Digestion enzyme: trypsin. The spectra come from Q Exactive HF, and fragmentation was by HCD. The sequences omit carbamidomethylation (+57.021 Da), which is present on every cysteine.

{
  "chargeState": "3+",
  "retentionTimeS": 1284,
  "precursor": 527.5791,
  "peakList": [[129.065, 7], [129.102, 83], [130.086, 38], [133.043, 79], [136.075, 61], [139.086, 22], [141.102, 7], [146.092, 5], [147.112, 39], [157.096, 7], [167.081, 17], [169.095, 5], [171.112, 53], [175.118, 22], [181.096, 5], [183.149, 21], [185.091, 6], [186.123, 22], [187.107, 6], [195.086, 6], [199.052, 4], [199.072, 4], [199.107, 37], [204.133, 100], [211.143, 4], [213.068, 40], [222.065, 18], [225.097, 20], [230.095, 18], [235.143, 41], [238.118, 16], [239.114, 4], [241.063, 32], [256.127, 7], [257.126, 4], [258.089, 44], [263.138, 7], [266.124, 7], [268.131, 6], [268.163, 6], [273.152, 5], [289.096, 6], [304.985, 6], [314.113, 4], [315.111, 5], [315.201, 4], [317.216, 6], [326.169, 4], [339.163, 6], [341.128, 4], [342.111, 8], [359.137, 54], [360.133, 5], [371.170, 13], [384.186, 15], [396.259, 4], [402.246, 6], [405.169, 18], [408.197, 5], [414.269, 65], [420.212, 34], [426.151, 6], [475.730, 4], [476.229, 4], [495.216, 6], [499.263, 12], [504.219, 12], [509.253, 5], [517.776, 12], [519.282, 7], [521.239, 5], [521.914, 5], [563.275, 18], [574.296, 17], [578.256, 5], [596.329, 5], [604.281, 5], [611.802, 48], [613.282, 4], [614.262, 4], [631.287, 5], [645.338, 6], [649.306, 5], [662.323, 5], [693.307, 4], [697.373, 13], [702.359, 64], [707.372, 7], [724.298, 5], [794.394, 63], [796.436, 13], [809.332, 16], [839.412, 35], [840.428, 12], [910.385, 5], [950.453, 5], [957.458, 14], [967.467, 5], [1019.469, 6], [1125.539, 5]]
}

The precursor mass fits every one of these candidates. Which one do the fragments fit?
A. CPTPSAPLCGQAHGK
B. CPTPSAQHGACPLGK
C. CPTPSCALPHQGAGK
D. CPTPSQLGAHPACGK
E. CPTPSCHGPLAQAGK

B. Series b and y, matched ions: 10 for A, 18 for B, 8 for C, 8 for D and 8 for E.

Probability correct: 0.99
Explained peaks: [(129.065, "int(GA)"), (129.102, "y(1)-H2O"), (130.086, "y(1)-NH3"), (133.043, "a(1)"), (147.112, "y(1)"), (157.096, "int(PS-CO)"), (167.081, "int(PS-H2O)"), (171.112, "int(LG)"), (181.096, "int(PT-H2O)"), (183.149, "int(PL-CO)"), (185.091, "int(PS)"), (186.123, "y(2)-H2O"), (187.107, "y(2)-NH3"), (195.086, "int(HG)"), (199.107, "int(PT)"), (204.133, "y(2)"), (211.143, "int(PL)"), (230.095, "a(2)"), (238.118, "int(PSA-H2O)"), (256.127, "int(PSA)"), (258.089, "b(2)"), (266.124, "int(QH)"), (268.163, "int(PLG)"), (289.096, "int(GAC)"), (317.216, "y(3)"), (341.128, "b(3)-H2O"), (359.137, "b(3)"), (384.186, "int(PSAQ)"), (396.259, "y(4)-H2O"), (414.269, "y(4)"), (420.212, "y(8) 2+"), (426.151, "int(HGAC)"), (475.730, "y(9)-NH3 2+"), (476.229, "y(9)-NH3 2+ iso1"), (495.216, "b(10)-H2O 2+"), (504.219, "b(10) 2+"), (563.275, "y(11) 2+"), (574.296, "y(5)"), (611.802, "y(12) 2+"), (614.262, "b(6)"), (645.338, "y(6)"), (662.323, "y(13) 2+"), (702.359, "y(7)"), (724.298, "b(7)-H2O"), (839.412, "y(8)"), (950.453, "y(9)-NH3"), (967.467, "y(9)"), (1125.539, "y(11)")]